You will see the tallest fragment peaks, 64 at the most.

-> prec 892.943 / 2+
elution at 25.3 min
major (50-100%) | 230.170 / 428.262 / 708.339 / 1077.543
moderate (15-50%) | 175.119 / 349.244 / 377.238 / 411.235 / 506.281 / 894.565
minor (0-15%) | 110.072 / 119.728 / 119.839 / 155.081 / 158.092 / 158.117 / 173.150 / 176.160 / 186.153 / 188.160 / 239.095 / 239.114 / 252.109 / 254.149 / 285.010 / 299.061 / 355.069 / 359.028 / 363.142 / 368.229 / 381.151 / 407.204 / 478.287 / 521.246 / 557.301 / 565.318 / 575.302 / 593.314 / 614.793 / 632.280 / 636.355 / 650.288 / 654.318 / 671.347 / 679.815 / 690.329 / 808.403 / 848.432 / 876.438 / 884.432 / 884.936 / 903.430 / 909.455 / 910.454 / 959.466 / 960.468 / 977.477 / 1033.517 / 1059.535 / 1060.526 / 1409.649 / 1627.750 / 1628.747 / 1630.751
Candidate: (tmt)-FESDPATHNEPGVR
Reliability: 0.99
Formula: C74[13C]4H118N21[15N]O26
Theoretical neutral mass: 1783.8692 Da
Cleavages seen: 10 of 13
Source protein: Septin-11 (Septin11, Q8C1B7)
Position in protein: 66-79
Organism: Mus musculus
Residues the ladder does not order: P5-A6, P11-V13
Matched peaks:
- 175.119: y1
- 428.262: y4
- 557.301: y5
- 671.347: y6
- 808.403: y7
- 909.455: y8
- 1077.543: y10
- 377.238: b1
- 506.281: b2
- 593.314: b3
- 708.339: b4
- 876.438: b6
- 977.477: b7
- 614.793: b9^2
- 158.092: y1-NH3
- 411.235: y4-NH3
- 654.318: y6-NH3
- 1059.535: y10-H2O
- 1060.526: y10-NH3
- 575.302: b3-H2O
- 690.329: b4-H2O
- 959.466: b7-H2O
- 349.244: a1
- 478.287: a2
- 565.318: a3
- 848.432: a6
- 884.432: precursor-NH3^2
- 155.081: internal PG
- 239.114: internal TH
- 252.109: internal HN
- 254.149: internal PGV
- 363.142: internal HNE-H2O
- 381.151: internal HNE
- 407.204: internal PATH
- 521.246: internal PATHN
- 650.288: internal PATHNE
- 110.072: imm(H)
- 230.170: whole tag
- 960.468: b7-H2O 13C

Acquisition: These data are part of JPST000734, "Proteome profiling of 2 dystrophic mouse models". The sample under study is from Mus musculus. Digested with trypsin. Fragmentation: HCD; instrument: Q Exactive.